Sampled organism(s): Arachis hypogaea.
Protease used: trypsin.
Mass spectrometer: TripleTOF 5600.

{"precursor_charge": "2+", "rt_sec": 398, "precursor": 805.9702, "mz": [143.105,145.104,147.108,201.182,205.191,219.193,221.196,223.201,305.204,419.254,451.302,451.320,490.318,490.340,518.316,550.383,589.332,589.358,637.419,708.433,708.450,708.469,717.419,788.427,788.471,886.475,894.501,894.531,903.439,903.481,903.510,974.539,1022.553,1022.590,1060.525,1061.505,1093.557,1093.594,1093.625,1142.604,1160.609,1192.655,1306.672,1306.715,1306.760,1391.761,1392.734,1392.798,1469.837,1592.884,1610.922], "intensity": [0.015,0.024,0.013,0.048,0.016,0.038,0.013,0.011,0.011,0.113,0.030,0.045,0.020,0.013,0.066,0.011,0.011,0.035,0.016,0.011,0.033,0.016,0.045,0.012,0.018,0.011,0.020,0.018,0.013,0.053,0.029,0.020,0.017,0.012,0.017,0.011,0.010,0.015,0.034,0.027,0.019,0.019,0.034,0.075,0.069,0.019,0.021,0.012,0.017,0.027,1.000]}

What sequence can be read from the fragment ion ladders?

The precursor ion (m/z 805.9702, charge 2+) has a neutral mass of 1609.926 Da.

Reading from the C-terminal end, the y series starts at water plus a proton (19.018):
y1 451.320: +432.302 = K(+304.21)
y2 550.383: +99.063 = V
y3 637.419: +87.036 = S
y4 708.450: +71.031 = A
y ion 894.531: +186.081 = a mass that would fit W, or A + D, or E + G, or S + V
y ion 1022.590: +128.059 = Q
y ion 1093.625: +71.035 = A
Last y ion to whole peptide (MH+): 517.31 = a mass that would fit G + R, or N + V, after taking off the terminal +304.21

b-ion ladder, read starting at the N-terminus, from a single proton (1.007):
b1 419.254: +418.247 = N with the terminal +304.21
b2 518.316: +99.062 = V
b3 589.358: +71.042 = A
b4 717.419: +128.061 = Q
b5 788.471: +71.052 = A
b6 903.481: +115.010 = D
b ion 1160.609: +257.128 = a mass that would fit A + W
From the final b ion to the full peptide (MH+, water subtracted): 432.31 = K(+304.21)

(+304.21)-NVAQADASVK(+304.21) matches; calculated mass 1609.925 Da.

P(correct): 0.99
Peak annotations: 419.25 b1, 451.32 y1, 518.32 b2, 550.38 y2, 589.36 b3, 637.42 y3, 708.45 y4, 717.42 b4, 788.47 b5, 894.53 y6, 903.48 b6, 974.54 b7, 1022.59 y7, 1093.63 y8, 1142.60 b9-H2O, 1160.61 b9, 1610.92 p